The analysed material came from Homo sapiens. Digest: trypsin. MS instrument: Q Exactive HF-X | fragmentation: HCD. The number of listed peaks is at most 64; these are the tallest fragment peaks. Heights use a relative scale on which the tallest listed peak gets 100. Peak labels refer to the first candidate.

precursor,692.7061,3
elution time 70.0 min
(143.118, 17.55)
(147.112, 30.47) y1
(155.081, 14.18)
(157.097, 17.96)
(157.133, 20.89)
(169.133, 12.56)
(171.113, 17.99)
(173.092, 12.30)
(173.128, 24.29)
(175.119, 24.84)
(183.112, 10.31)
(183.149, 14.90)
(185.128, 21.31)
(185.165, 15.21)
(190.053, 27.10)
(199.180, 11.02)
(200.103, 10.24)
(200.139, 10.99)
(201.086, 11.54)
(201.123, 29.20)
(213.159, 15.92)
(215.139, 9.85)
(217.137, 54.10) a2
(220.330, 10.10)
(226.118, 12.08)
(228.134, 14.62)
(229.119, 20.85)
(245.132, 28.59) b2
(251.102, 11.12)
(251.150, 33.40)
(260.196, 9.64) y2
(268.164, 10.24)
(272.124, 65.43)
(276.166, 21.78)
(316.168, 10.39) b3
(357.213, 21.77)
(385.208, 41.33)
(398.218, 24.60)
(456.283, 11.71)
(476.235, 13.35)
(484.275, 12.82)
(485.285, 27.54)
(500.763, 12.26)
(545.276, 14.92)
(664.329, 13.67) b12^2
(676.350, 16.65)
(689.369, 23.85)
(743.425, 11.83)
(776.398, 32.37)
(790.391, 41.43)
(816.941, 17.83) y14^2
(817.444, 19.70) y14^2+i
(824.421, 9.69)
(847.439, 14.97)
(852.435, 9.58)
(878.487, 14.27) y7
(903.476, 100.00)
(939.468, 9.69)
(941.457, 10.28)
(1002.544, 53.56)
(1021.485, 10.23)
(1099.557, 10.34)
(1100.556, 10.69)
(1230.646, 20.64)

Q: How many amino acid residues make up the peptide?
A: Peptide length = 18 residues.

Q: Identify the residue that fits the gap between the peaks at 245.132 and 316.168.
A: The residue mass of alanine (A) is 71.037, which matches the gap of 71.036.

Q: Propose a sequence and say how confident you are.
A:
- MLAQPLKDSDVEVYNIIK, secure

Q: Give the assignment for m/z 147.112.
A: The ion y1 accounts for m/z 147.112: the last residue (K), charge 1+.